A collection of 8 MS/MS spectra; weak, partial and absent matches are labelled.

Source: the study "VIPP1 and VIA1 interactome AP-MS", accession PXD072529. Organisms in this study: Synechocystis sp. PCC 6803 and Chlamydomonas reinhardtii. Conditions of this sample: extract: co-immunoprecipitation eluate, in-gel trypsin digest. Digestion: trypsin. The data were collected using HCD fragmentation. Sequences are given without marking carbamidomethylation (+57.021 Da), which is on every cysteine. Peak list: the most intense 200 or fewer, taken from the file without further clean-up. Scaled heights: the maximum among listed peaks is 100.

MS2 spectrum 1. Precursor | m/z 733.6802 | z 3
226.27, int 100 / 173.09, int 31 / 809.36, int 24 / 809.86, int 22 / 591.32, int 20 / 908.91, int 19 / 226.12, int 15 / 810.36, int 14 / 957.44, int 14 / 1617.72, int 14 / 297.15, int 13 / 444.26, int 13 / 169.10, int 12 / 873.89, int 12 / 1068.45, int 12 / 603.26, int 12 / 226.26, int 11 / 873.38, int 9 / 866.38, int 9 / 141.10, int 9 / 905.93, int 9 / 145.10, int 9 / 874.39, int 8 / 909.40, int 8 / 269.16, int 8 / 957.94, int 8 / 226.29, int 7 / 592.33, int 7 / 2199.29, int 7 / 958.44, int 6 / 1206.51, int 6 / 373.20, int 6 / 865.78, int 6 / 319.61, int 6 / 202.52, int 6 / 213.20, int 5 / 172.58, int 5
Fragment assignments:
  444.26 y4
  591.32 y5 +F
  866.38 y7 +CD
  1068.45 y8 +W(+15.99)
  603.26 y9 2+ +H
  1617.72 y13
  809.36 y13 2+
  873.38 y15 2+ +GA
  908.91 y16 2+ +A
  957.44 y17 2+ +P
  173.09 b2 +TA
  145.10 a2
  141.10 internal-PA-CO
  169.10 internal-PA
  226.12 internal-PAG
  297.15 internal-PAGA
  592.33 y5 isotope
  809.86 y13 2+ isotope
  810.36 y13 2+ 2nd isotope
  873.89 y15 2+ isotope
  874.39 y15 2+ 2nd isotope
  909.40 y16 2+ isotope
  957.94 y17 2+ isotope
  958.44 y17 2+ 2nd isotope
Best hit: TALPAGAPESVHW(+15.99)CDFPATR 75%

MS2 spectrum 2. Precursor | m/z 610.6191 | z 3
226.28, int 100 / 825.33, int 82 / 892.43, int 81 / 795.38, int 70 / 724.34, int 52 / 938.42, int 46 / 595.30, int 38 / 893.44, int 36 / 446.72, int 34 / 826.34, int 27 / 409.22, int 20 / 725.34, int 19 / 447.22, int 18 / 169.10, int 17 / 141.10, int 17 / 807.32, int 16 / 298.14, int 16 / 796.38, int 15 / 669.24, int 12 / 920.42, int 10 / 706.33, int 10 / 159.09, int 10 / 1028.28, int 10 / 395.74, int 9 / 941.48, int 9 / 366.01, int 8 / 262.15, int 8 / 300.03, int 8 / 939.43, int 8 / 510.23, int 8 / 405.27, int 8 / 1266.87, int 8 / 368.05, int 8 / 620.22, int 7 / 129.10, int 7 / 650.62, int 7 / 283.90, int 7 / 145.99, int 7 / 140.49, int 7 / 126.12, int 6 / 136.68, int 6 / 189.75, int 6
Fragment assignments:
  262.15 y2 +SR
  409.22 y3 +F
  595.30 y4 +W
  724.34 y5 +E
  795.38 y6 +A
  892.43 y7 +P
  446.72 y7 2+
  825.33 b8
  938.42 b9 +I
  706.33 y5-H2O
  807.32 b8-H2O
  920.42 b9-H2O
  129.10 a2
  141.10 internal-PA-CO
  169.10 internal-PA
  298.14 internal-PAE
  159.09 imm(W)
  447.22 y7 2+ isotope
  725.34 y5 isotope
  796.38 y6 isotope
  826.34 b8 isotope
  893.44 y7 isotope
  939.43 b9 isotope
Best hit: GVEDHTADIPAEWFSR 90%
Bond coverage: 7 of 15

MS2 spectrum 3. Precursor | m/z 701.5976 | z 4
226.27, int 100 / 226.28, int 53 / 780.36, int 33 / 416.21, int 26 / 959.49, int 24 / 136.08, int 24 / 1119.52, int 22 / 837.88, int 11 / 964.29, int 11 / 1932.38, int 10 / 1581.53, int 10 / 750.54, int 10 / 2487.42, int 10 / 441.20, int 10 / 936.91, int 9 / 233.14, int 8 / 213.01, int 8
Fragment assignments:
  416.21 y4
  959.49 y9
  1119.52 y10 +C
  780.36 y14 2+
  441.20 internal-PDEV
  136.08 imm(Y)
Best hit: VLQAIQYVQSNPDEVCPAGW(+3.99)KPGDK 35%

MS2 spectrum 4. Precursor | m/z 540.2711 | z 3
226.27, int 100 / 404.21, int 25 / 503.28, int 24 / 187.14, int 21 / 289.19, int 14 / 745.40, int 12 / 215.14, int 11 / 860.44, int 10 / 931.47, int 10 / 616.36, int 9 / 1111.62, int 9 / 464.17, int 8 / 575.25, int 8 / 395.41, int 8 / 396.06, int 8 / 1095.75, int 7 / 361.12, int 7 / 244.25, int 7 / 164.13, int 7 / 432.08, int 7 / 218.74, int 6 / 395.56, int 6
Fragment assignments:
  289.19 y3 +AAK
  404.21 y4 +N(+0.98)
  503.28 y5 +V
  616.36 y6 +L
  745.40 y7 +E
  860.44 y8 +D
  931.47 y9 +A
  215.14 b2 +TI
  575.25 b5 +AEC
  187.14 a2
  361.12 internal-AEC
Best hit: TIAECLADELVN(+0.98)AAK 99%
Bond coverage: 9 of 14

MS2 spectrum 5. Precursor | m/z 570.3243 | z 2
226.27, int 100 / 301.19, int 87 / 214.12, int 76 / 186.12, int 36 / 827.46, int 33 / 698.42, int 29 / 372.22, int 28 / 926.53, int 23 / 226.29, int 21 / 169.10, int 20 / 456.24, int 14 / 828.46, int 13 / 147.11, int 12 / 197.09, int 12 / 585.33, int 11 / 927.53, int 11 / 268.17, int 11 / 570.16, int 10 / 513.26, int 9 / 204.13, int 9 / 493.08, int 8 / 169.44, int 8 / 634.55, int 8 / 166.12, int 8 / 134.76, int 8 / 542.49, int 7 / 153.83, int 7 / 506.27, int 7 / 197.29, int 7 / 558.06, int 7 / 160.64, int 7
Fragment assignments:
  147.11 y1 +K
  204.13 y2 +G
  301.19 y3 +P
  372.22 y4 +A
  585.33 y6 +NV
  698.42 y7 +I
  827.46 y8 +E
  926.53 y9 +V
  214.12 b2 +VN
  197.09 b2-NH3
  186.12 a2
  169.10 internal-AP
  268.17 internal-VAP
  456.24 internal-NVEI
  828.46 y8 isotope
  927.53 y9 isotope
Best hit: VNVEINVAPGK 99%
Bond coverage: 8 of 10

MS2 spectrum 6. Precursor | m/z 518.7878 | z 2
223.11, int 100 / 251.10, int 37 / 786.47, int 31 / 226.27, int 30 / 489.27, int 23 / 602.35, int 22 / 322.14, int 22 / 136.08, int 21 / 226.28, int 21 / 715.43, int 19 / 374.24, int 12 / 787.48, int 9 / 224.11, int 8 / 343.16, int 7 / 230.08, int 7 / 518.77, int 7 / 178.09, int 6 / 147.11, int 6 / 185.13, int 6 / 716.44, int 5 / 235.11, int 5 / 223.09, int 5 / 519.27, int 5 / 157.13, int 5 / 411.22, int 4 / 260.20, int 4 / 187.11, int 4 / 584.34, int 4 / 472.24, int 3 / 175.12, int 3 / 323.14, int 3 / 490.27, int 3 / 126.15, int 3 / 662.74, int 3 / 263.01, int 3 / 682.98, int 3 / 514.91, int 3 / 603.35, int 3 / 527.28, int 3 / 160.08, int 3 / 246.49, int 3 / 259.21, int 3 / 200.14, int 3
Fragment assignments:
  147.11 y1 +K
  260.20 y2 +L
  374.24 y3 +N
  489.27 y4 +N(+0.98)
  602.35 y5 +I
  715.43 y6 +L
  786.47 y7 +A
  251.10 b2 +SY
  322.14 b3 +A
  472.24 y4-NH3
  223.11 a2
  157.13 internal-AL-CO
  185.13 internal-AL
  230.08 internal-N(+0.98)N
  235.11 internal-YA
  343.16 internal-IN(+0.98)N
  136.08 imm(Y)
  224.11 a2 isotope
  323.14 b3 isotope
  490.27 y4 isotope
  603.35 y5 isotope
  716.44 y6 isotope
  787.48 y7 isotope
Best hit: SYALIN(+0.98)NLK 95%
Bond coverage: 7 of 8

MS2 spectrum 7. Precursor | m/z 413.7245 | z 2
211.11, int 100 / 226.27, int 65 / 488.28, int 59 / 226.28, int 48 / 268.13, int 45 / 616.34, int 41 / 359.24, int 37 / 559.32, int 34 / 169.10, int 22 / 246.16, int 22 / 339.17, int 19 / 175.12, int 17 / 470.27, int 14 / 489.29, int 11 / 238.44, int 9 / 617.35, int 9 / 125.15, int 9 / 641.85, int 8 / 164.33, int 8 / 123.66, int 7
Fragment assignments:
  175.12 y1 +R
  246.16 y2 +A
  359.24 y3 +I
  488.28 y4 +E
  559.32 y5 +A
  616.34 y6 +G
  211.11 b2 +LN(-17.03)
  268.13 b3 +G
  339.17 b4 +A
  470.27 y4-H2O
  489.29 y4 isotope
  617.35 y6 isotope
Best hit: LN(-17.03)GAEIAR 75%

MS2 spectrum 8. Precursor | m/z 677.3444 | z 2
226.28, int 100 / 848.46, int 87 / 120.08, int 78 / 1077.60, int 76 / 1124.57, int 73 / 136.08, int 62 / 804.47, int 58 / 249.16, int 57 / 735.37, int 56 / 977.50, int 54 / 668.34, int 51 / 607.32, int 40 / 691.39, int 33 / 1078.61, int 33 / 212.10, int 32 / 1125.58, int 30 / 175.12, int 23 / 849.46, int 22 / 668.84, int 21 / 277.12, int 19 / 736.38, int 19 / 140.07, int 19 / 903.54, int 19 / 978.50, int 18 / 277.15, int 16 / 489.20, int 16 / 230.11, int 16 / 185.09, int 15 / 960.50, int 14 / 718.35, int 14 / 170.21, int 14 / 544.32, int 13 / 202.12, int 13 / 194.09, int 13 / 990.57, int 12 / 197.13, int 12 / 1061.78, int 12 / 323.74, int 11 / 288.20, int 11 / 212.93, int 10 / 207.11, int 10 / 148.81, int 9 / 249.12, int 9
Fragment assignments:
  175.12 y1 +R
  288.20 y2 +L
  607.32 y4 +EW(+3.99)
  735.37 y5 +Q
  848.46 y6 +L
  977.50 y7 +E
  1124.57 y8 +F
  230.11 b2 +QT
  718.35 y5-NH3
  212.10 b2-H2O
  489.20 b4-NH3
  202.12 a2
  668.34 precursor-H2O 2+
  277.12 internal-FE
  120.08 imm(F)
  668.84 precursor-H2O 2+ isotope
  736.38 y5 isotope
  849.46 y6 isotope
  978.50 y7 isotope
  1125.58 y8 isotope
Best hit: QTFELQEW(+3.99)LR 85%
Bond coverage: 7 of 9